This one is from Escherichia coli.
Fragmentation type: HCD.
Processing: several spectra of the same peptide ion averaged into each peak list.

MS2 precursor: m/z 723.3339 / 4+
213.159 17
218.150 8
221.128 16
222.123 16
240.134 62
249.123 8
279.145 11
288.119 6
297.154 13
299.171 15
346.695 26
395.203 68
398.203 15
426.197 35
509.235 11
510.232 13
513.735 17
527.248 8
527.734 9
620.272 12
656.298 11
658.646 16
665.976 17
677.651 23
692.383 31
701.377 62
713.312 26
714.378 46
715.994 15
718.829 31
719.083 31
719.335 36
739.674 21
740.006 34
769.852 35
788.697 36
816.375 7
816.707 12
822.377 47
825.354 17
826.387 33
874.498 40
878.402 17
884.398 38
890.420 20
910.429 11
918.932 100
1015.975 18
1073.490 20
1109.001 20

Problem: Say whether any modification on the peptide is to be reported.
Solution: Yes, namely cyclisation to pyroglutamate on Q1.

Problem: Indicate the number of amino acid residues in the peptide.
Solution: Its length is 25 residues.

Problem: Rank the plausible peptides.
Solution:
1. Q[Gln->pyro-Glu]KGETFADGHGQLLNTNRDWEDGYR 99%

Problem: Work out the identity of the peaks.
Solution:
  221.128 int TF-CO
  222.123 b2-H2O
  240.134 b2
  249.123 int TF
  279.145 b3-H2O
  288.119 int GET
  297.154 b3
  299.171 int GQL
  395.203 y3
  398.203 a4
  426.197 b4
  509.235 b5-H2O
  510.232 y4
  527.248 b5
  527.734 b10++
  620.272 b12++
  656.298 y10++
  658.646 y16+++
  677.651 y17+++
  713.312 y11++
  715.994 y18+++
  718.829 p-H2O++++
  719.083 p-NH3++++
  719.335 p-NH3++++ 13C
  739.674 y19+++
  740.006 y19+++ 13C
  769.852 y12++
  788.697 y20+++
  822.377 y21+++
  825.354 y6
  826.387 y13++
  884.398 y23+++
  890.420 y14++
  910.429 y15-NH3++
  918.932 y15++
  1015.975 y17++
  1073.490 y18++
  1109.001 y19++

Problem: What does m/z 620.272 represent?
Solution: Peak at m/z 620.272, assigned b12++: the first 12 residues (QKGETFADGHGQ), charge 2+.

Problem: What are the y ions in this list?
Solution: y3, y4, y6, y10, y11, y12, y13, y14, y15, y16, y17, y18, y19, y20, y21 and y23.

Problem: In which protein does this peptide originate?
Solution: Respiratory nitrate reductase 1 alpha chain (narG, P09152), residues 13 to 37.